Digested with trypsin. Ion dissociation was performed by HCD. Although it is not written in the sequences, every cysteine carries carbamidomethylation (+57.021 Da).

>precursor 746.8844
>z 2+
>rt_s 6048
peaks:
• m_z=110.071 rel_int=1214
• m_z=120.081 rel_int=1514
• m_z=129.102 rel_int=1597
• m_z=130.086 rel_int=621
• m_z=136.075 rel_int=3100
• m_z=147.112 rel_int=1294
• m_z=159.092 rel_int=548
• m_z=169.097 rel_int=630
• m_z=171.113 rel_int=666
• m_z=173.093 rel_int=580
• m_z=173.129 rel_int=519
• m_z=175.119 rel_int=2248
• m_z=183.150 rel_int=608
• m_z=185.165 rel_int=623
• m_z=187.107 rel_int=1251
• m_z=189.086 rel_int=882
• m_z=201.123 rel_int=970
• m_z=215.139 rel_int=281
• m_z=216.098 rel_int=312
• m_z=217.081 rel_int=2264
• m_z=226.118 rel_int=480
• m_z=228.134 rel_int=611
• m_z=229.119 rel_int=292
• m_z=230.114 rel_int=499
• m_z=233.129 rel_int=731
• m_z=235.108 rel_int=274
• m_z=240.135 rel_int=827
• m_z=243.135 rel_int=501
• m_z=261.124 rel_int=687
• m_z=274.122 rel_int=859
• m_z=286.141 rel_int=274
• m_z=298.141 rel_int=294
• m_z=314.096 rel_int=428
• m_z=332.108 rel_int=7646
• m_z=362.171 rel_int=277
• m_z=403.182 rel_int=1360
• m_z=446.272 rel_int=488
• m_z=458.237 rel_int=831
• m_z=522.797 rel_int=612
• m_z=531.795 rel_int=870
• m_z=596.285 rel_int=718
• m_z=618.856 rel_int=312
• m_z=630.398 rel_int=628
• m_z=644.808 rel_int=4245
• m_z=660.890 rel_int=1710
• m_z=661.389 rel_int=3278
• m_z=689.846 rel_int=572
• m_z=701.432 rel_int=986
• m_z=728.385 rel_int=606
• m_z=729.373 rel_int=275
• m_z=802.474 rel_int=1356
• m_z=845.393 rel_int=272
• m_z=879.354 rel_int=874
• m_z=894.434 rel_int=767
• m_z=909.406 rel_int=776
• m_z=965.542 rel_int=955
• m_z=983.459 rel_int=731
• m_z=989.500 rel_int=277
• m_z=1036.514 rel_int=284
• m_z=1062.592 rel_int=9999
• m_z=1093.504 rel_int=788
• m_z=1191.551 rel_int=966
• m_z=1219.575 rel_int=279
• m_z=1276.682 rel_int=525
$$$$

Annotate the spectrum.
175.12: y1
446.27: y4
630.40: y6
701.43: y7
802.47: y8
965.54: y9
1062.59: y10
531.80: y10²⁺
1276.68: y12
217.08: b2
332.11: b3
1219.58: b12
522.80: y10-H2O²⁺
314.10: b3-H2O
189.09: a2
171.11: int(AV)
173.09: int(TA)
215.14: int(LT)
233.13: int(PY-CO)
261.12: int(PY)
362.17: int(PYT)
136.08: immonium Y

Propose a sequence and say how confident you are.
SEDVPYTAALTAVR
Confidence: confident, 99%

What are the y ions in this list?
y1, y4, y6, y7, y8, y9, y10 and y12.